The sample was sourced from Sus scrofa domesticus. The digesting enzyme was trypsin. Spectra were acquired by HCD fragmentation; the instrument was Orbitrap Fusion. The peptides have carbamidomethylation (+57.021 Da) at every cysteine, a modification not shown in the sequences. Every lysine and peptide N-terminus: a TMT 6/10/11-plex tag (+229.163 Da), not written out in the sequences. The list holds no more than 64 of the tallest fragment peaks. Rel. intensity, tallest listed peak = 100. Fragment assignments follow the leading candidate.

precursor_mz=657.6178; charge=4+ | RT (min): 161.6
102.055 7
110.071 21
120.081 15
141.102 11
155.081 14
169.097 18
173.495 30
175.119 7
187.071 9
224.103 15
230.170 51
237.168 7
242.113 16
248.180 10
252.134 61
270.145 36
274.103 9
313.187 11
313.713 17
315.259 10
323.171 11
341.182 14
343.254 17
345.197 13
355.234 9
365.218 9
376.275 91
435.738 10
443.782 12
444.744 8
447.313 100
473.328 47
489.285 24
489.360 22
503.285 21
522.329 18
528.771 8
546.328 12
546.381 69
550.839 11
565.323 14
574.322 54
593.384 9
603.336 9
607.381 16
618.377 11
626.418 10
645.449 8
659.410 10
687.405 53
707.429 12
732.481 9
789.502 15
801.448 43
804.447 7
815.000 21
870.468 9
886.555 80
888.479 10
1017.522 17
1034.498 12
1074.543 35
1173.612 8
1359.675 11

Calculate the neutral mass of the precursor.
2626.442 Da, where the mass equals 4 times (m/z − 1.00728).

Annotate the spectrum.
y_1 = 376.275, y_2 = 447.313, y_3 = 546.381, y_4 = 645.449, y_5 = 732.481, y_6 = 789.502, y_7 = 886.555, y_7^2 = 443.782, b_1 = 343.254, b_2 = 503.285, b_3 = 574.322, b_4 = 687.405, b_5 = 801.448, b_6 = 888.479, b_7 = 1017.522, b_8 = 1074.543, b_9 = 1173.612, b_11 = 1359.675, b_6-18 = 870.468, a_1 = 315.259, a_3 = 546.328, a_4 = 659.410, int. PA-28 = 141.102, int. PG = 155.081, int. PA = 169.097, int. EG = 187.071, int. PGS-18 = 224.103, int. PGS = 242.113, int. PAT-18 = 252.134, int. PAT = 270.145, int. SEG = 274.103, int. PGSV = 341.182, immonium E = 102.055, whole tag = 230.170

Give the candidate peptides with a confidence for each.
ICAINSEGVGEPATIPGSVVAK
Est. probability: 99%

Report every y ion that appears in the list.
y1, y2, y3, y4, y5, y6 and y7.

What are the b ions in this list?
b1, b2, b3, b4, b5, b6, b7, b8, b9 and b11.

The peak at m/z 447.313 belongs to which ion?
The ion y_2 accounts for m/z 447.313: the last 2 residues (AK), charge 1+.

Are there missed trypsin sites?
No.